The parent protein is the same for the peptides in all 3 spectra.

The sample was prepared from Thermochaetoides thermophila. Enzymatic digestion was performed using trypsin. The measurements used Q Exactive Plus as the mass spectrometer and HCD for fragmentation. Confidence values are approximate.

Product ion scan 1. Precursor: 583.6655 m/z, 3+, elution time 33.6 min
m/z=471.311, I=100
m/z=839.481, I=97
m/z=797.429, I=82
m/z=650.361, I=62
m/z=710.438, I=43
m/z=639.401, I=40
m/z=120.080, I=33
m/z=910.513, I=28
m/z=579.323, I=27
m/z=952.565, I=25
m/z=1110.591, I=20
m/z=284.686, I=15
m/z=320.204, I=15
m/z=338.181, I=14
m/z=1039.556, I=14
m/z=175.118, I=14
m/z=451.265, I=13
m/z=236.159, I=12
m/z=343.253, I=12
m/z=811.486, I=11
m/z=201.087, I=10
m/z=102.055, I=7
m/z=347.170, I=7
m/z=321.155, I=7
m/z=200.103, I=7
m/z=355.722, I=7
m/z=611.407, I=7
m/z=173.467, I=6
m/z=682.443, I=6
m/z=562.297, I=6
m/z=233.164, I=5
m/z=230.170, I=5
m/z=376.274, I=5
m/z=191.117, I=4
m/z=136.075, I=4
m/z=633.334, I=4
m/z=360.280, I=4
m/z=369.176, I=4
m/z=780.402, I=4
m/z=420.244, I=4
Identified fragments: 102.06 -> imm E | 120.08 -> imm F | 136.08 -> imm Y | 175.12 -> y1 | 200.10 -> internal-AQ | 201.09 -> internal-AE | 230.17 -> intact tag | 321.16 -> y2-17 | 338.18 -> y2 | 343.25 -> b1 | 347.17 -> internal-FAQ | 369.18 -> internal-PAAE | 451.27 -> y3 | 471.31 -> b2 | 562.30 -> y4-17 | 579.32 -> y4 | 611.41 -> a4 | 633.33 -> y5-17 | 639.40 -> b4 | 650.36 -> y5 | 682.44 -> a5 | 710.44 -> b5 | 780.40 -> y6-17 | 797.43 -> y6 | 811.49 -> a6 | 839.48 -> b6 | 910.51 -> y7 | 952.57 -> b7 | 1039.56 -> y8 | 1110.59 -> y9
Interpretation: (+229.16)-IQPAAELFAQIYR (0.99)

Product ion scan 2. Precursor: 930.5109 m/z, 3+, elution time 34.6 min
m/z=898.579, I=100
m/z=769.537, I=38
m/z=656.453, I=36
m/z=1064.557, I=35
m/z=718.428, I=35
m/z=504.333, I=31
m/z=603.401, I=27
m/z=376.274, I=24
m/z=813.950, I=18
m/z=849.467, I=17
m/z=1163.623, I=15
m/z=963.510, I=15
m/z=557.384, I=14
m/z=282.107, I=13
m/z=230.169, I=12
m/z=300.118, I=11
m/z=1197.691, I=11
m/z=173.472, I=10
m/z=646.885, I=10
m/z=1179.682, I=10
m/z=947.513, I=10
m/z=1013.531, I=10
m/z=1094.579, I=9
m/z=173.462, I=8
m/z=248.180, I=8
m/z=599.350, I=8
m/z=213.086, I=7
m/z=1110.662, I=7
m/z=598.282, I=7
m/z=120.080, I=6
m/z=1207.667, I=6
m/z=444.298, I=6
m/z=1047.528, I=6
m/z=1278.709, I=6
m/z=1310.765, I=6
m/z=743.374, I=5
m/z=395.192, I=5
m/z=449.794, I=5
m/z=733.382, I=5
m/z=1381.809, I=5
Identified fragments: 213.09 -> internal-PD | 230.17 -> intact tag | 282.11 -> internal-PDS-18 | 300.12 -> internal-PDS | 376.27 -> y1 | 444.30 -> b2 | 504.33 -> y2 | 557.38 -> b3 | 598.28 -> internal-PDSLAN | 603.40 -> y3 | 656.45 -> b4 | 718.43 -> y4 | 769.54 -> b5 | 849.47 -> y5 | 898.58 -> b6 | 963.51 -> y6 | 1047.53 -> y7-17 | 1064.56 -> y7 | 1110.66 -> b8 | 1163.62 -> y8 | 1179.68 -> b9-18 | 1197.69 -> b9 | 1310.77 -> b10 | 1381.81 -> b11
Interpretation: (+229.16)-TILVIEPDSLANMVTNMN(+0.98)VQK(+229.16) (0.99)

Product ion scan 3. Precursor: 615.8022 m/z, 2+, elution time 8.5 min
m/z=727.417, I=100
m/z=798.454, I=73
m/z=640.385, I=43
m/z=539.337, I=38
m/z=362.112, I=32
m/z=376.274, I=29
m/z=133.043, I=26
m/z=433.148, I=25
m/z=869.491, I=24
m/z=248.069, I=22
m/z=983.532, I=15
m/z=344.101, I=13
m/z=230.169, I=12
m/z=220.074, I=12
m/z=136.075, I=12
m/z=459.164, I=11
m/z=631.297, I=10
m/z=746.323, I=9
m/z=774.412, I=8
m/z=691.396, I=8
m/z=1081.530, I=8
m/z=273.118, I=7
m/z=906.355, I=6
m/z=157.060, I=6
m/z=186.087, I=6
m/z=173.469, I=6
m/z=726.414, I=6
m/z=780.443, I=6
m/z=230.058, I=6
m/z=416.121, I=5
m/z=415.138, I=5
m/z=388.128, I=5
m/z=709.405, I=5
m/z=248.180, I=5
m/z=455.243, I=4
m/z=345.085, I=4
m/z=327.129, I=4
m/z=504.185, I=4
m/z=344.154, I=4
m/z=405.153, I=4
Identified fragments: 133.04 -> a1 | 136.08 -> imm Y | 186.09 -> internal-NA | 220.07 -> a2 | 230.06 -> b2-18 | 230.17 -> intact tag | 248.07 -> b2 | 273.12 -> internal-SNA | 344.10 -> b3-18 | 344.15 -> internal-SNAA | 345.09 -> b3-17 | 362.11 -> b3 | 376.27 -> y1 | 405.15 -> a4 | 415.14 -> b4-18 | 416.12 -> b4-17 | 433.15 -> b4 | 504.19 -> b5 | 539.34 -> y2 | 640.39 -> y3 | 709.41 -> y4-18 | 727.42 -> y4 | 780.44 -> y5-18 | 798.45 -> y5 | 869.49 -> y6 | 983.53 -> y7
Interpretation: C(+57.02)SNAASTYK(+229.16) (0.99)

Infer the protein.
Glucanase (CTHT_0050750, G0SD43, Chaetomium thermophilum).

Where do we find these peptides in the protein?
TILVIEPDSLANMVTNMNVQK (245-265), CSNAASTYK (266-274), IQPAAELFAQIYR (307-319).

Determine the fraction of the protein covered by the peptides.
The covered part amounts to 43 of 476 residues (9%).